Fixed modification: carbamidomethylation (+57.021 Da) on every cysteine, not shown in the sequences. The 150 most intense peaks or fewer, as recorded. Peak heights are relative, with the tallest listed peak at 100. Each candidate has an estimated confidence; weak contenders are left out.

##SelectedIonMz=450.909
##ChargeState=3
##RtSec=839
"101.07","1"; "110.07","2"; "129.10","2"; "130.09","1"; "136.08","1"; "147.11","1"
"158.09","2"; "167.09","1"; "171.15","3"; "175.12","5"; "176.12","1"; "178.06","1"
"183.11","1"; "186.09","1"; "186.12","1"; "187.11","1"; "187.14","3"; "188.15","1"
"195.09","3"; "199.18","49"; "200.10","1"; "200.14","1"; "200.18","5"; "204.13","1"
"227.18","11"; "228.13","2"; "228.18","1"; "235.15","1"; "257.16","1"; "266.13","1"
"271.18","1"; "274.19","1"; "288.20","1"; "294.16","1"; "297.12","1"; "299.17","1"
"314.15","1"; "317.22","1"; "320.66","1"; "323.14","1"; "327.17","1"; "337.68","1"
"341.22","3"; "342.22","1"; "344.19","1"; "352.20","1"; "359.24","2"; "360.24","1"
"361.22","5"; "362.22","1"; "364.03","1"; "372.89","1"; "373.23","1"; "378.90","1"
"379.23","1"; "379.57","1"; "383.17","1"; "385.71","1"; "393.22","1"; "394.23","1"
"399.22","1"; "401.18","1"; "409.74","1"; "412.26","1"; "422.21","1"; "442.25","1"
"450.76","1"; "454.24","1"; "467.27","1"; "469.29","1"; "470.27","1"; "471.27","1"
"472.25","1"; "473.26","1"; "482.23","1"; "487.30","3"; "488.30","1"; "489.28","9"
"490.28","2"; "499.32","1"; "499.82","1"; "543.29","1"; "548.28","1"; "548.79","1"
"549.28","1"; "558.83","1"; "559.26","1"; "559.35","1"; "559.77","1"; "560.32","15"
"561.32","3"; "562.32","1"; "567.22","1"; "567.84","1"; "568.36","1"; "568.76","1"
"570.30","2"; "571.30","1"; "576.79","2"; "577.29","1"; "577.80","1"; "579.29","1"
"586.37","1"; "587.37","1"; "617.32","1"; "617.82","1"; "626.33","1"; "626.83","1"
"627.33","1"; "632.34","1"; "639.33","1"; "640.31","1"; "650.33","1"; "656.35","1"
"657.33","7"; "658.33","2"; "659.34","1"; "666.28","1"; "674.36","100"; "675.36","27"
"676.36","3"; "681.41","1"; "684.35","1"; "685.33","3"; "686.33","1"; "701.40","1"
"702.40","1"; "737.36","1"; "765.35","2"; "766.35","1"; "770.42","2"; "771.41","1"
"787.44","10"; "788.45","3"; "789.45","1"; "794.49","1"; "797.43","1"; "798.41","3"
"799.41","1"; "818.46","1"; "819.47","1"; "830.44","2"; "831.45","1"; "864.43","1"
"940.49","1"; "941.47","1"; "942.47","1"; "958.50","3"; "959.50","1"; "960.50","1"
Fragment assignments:
y1 +R	175.12
y2 +L	288.20
y3 +A	359.24
y4 +Q	487.30
y5 +V	586.37
y6 +D	701.40
y7 +E	830.44
y8 +Q	958.50
y9^2 +H	548.28
y10^2 +G	576.79
y11^2 +V	626.33
b4	393.22
b6 +QE	650.33
b7 +D	765.35
b8 +V	864.43
y1-NH3	158.09
y2-NH3	271.18
y4-H2O	469.29
y4-NH3	470.27
y8-H2O	940.49
y8-NH3	941.47
y11-H2O^2	617.32
y11-NH3^2	617.82
a2	171.15
a7	737.36
imm(Q)	101.07
imm(H)	110.07
y1 13C	176.12
y3 13C	360.24
y4 13C	488.30
y9^2 13C	548.79
y9^2 13C2	549.28
y10^2 13C	577.29
y10^2 13C2	577.80
y5 13C	587.37
y11^2 13C	626.83
y11^2 13C2	627.33
y6 13C	702.40
b7 13C	766.35
y8 13C	959.50
y8 13C2	960.50
Sequence: VVGHQEDVQALR [highly likely]
Chemical formula: C57H95N19O19; Bond coverage: 11 of 11; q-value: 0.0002; Taxon: Vibrio cholerae

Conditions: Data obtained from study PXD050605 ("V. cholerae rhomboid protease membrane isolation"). In terms of species, the sample is from Vibrio cholerae O1 biovar El Tor str. N16961. Membrane fractions of Vibrio cholerae wild type, a glpG deletion mutant and an rssP insertion mutant were compared by label-free proteomics. The aim was to find proteins that need the rhomboid proteases GlpG or RssP for membrane localization. Proteolysis: trypsin. For these measurements the instrument was Orbitrap Fusion Lumos.